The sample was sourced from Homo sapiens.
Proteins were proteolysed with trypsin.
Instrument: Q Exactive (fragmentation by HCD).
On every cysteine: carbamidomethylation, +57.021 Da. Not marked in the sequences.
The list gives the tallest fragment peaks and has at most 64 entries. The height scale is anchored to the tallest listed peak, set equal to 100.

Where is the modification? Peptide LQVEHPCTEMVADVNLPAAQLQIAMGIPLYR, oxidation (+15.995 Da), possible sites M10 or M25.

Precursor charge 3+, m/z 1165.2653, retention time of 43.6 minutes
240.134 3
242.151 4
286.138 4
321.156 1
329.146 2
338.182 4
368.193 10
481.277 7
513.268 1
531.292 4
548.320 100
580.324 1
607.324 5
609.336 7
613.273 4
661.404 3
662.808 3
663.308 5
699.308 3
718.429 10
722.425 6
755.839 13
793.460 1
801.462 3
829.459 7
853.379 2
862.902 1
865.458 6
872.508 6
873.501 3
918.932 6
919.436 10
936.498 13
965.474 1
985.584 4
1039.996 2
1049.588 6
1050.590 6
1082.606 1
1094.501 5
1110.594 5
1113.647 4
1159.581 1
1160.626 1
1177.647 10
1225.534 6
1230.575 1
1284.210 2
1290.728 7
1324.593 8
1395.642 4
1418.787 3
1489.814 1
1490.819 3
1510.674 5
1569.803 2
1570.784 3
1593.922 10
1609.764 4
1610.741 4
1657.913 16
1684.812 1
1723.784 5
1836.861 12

Assigned site M25: LQVEHPCTEMVADVNLPAAQLQIAM(+15.99)GIPLYR. Evidence: b13^2 at 755.839, y8 at 936.498 and y15 at 1657.913. Fits M25. Does not fit M10.

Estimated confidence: very strong
Ion assignments: 338.182 y2; 548.320 y4; 661.404 y5; 718.429 y6; 865.458 y7; 936.498 y8; 1049.588 y9; 1177.647 y10; 1290.728 y11; 1418.787 y12; 1489.814 y13; 1657.913 y15; 829.459 y15^2; 242.151 b2; 607.324 b5; 1094.501 b9; 1225.534 b10; 613.273 b10^2; 1324.593 b11; 662.808 b11^2; 1395.642 b12; 1510.674 b13; 755.839 b13^2; 1723.784 b15; 1836.861 b16; 918.932 b16^2; 321.156 y2-17; 531.292 y4-17; 801.462 y7-64; 985.584 y9-64; 1113.647 y10-64; 1160.626 y10-17; 1593.922 y15-64; 853.379 b15-18^2; 1569.803 b29-18^2; 1159.581 precursor-17^3; 240.134 int. PAA; 286.138 int. VAD; 329.146 int. DVN; 368.193 int. PAAQ; 481.277 int. PAAQL; 609.336 int. PAAQLQ; 663.308 b11^2 iso1; 919.436 b16^2 iso1; 1050.590 y9 iso1